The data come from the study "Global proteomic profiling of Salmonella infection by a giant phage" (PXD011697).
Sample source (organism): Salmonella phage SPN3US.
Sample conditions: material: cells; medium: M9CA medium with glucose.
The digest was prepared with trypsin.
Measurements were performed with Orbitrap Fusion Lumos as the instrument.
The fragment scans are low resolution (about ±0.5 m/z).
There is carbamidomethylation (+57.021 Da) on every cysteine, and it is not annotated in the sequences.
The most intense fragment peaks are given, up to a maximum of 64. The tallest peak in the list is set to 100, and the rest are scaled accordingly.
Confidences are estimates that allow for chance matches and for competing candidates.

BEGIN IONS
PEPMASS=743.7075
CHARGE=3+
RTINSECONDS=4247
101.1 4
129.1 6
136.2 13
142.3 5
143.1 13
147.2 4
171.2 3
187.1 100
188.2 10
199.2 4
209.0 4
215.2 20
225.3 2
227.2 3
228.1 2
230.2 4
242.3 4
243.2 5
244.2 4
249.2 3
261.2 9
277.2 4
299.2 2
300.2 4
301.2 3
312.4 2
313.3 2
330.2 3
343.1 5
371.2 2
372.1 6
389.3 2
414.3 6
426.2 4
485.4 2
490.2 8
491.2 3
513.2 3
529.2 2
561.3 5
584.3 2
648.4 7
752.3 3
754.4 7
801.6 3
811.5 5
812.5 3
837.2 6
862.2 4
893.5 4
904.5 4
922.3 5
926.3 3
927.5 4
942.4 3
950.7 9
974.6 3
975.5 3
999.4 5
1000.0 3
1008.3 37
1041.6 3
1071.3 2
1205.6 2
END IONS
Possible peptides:
* TIDGGLAVK(+14.02)VGDDYYSATQNK (45%)
* TIDGGLAVKVGD(+14.02)DYYSATQNK (25%)
* TIDGGLAVKVGDD(+14.02)YYSATQNK (20%)
The peaks do not settle the modification site.
Measured neutral mass: 2228.101 Da
Identified fragments for the leading candidate: 187.1 is a2; 1008.3 is y19^2; 215.2 is b2; 136.2 is imm. Y; 950.7 is y18^2; 261.2 is y2; 490.2 is y4; 648.4 is y6; 837.2 is y15^2; 243.2 is y2-18; 811.5 is y7; 561.3 is y5; 147.2 is y1; 893.5 is y16^2; 426.2 is b5-18; 801.6 is y14^2; 330.2 is b3; 812.5 is y7 M+1; 491.2 is y4 M+1; 389.3 is y3; 371.2 is y3-18